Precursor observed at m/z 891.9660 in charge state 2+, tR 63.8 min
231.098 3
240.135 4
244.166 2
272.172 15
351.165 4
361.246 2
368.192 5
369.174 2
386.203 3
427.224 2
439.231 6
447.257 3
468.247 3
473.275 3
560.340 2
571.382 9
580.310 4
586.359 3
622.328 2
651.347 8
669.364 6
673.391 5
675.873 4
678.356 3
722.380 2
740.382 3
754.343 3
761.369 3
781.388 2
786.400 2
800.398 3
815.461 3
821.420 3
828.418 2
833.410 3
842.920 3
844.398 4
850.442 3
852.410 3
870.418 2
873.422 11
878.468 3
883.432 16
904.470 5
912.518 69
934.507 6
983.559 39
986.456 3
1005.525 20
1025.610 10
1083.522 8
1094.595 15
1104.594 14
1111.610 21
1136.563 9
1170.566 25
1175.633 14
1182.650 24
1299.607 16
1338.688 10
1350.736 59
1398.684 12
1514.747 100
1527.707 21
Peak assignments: 231.098 (b2); 427.224 (b4-H2O); 447.257 (y4); 560.340 (y5); 781.388 (b14-H2O++); 904.470 (y8); 1005.525 (y9); 1104.594 (y10); 1175.633 (y11); 1338.688 (y12)
Hits:
* TELTYAVTSEQIKDGK (confidence 0.90)
Calculated mass: 1781.9047 Da
Error: +7.1 ppm
Explained intensity: 11%
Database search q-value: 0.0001
Species: Toxoplasma gondii
Neutral mass: 1781.917 Da
Another precursor seems to contribute: ALSC(+57.02)PAAQAPAASLGTAPK, charge 2, m/z 891.47; its peaks: 244.166 (y2); 473.275 (y5); 586.359 (y6); 673.391 (y7); 815.461 (y9); 870.418 (b9); 912.518 (y10); 983.559 (y11); 1111.610 (y12); 1182.650 (y13); 1350.736 (y15)

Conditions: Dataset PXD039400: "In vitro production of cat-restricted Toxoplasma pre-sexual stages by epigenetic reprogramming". The study covers Homo sapiens and Toxoplasma gondii RH. Recorded for this sample: strain: RH AP2XII-1 mAID / AP2XI-2 mAID; material: infected human foreskin fibroblast cells; genotype: AP2XII-1 and AP2XI-2 conditional double knockdown (auxin-inducible degron); treatment: indole-3-acetic acid (AP2 depletion); time: 48 h; medium: DMEM with 10% fetal bovine serum. Cleavage enzyme: trypsin. Data were collected on Q Exactive HF.